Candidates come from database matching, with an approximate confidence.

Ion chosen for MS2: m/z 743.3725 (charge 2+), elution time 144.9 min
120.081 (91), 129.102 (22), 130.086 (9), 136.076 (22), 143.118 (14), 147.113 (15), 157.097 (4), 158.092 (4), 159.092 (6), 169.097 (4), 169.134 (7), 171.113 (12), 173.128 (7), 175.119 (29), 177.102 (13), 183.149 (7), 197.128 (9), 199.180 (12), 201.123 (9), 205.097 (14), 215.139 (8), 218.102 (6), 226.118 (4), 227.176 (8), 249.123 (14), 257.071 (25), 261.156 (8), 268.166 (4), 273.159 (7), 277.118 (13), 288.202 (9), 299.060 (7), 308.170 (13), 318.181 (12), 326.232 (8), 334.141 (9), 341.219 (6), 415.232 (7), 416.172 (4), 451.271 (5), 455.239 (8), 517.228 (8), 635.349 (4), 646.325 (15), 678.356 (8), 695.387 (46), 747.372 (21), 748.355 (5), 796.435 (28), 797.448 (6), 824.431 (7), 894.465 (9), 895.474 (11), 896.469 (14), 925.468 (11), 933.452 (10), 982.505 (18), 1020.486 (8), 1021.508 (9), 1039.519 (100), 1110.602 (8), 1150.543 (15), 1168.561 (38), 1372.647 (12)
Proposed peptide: LGFEGGQ[Deamidated]TPFYIR
Assignment confidence: very high
Mods: deamidation on Q7
Precursor mass error: +0.3 ppm
Protein: Large ribosomal subunit protein uL15m (MRPL15, Q9P015)
Residues: 65-77
Order not fixed by the main ion series: P9-F10
Fragment matches: 1039.519 y9, 120.081 imm. F, 695.387 y5, 1168.561 y10, 175.119 y1, 796.435 y6, 136.076 imm. Y, 982.505 y8, 1150.543 y10-H2O, 143.118 a2, 249.123 internal-FE-CO, 205.097 internal-GF, 177.102 internal-GF-CO, 277.118 internal-FE, 171.113 b2, 1372.647 y12, 318.181 b3, 925.468 y7, 288.202 y2, 1021.508 y9-H2O, 334.141 internal-GFE, 678.356 y5-NH3, 451.271 y3, 158.092 y1-NH3

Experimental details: Species of origin: Homo sapiens. Conditions of this sample: run type: fraction series; strain: HEK293; material: cells; dose: 250 µg peptide; fraction: 05. The proteins underwent trypsin digestion. Tandem mass spectra were obtained by HCD.